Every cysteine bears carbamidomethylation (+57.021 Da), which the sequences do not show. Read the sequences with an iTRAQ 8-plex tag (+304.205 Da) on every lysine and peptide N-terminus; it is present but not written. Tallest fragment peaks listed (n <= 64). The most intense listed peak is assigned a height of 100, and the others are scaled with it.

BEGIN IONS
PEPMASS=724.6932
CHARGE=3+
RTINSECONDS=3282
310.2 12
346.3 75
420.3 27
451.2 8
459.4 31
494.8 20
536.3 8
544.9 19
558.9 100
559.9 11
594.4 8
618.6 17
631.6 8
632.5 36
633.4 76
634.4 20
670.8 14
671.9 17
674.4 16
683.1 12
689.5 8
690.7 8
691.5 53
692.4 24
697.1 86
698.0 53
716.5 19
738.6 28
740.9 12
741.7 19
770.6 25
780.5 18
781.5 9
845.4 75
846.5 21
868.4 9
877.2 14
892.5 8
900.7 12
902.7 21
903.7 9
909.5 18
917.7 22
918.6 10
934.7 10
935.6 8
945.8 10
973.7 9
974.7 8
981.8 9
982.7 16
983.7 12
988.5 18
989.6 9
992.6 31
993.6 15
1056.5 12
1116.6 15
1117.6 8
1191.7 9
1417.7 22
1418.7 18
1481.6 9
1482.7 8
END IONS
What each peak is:
* 536.3 = y4+
* 633.4 = y5+ +P
* 780.5 = y6+ +M[+15.9949]
* 909.5 = y7+ +E
* 1056.5 = y8+ +F
* 741.7 = y12++
* 877.2 = y14++ +RD
* 420.3 = b1+ +D
* 691.5 = b3+ +RD
* 346.3 = b3++
* 459.4 = b5++ +PE
* 988.5 = b6+ +A
* 494.8 = b6++
* 1116.6 = b7+ +Q
* 558.9 = b7++
* 632.5 = b8++ +F
* 697.1 = b9++ +E
* 770.6 = b10++ +M[+15.9949]
* 900.7 = b12++ +PY
* 892.5 = y7-NH3+
* 674.4 = b3-NH3+
* 634.4 = y5+ iso1
* 692.4 = b3+ iso1
* 781.5 = y6+ iso1
* 989.6 = b6+ iso1
* 1117.6 = b7+ iso1
Assignment: DRDPEAQFEM[+15.9949]PYVVR (prob. 99%)
Modified residues: oxidation on M10
Error: -2.1 ppm
Explained intensity: 55%
Order taken from the database: R2-D3, P4-E5, V13-R15

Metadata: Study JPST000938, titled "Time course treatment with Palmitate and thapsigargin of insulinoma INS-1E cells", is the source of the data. The sample was sourced from Rattus rattus. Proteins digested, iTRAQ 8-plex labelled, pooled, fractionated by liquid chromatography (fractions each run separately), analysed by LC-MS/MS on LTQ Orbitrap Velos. Conditions of this sample: material: INS-1E insulinoma cells; strain: INS-1E. The digesting enzyme was trypsin. Fragmentation was carried out by CID, with LTQ Orbitrap Velos as the instrument. Fragment tolerance: 0.5 m/z.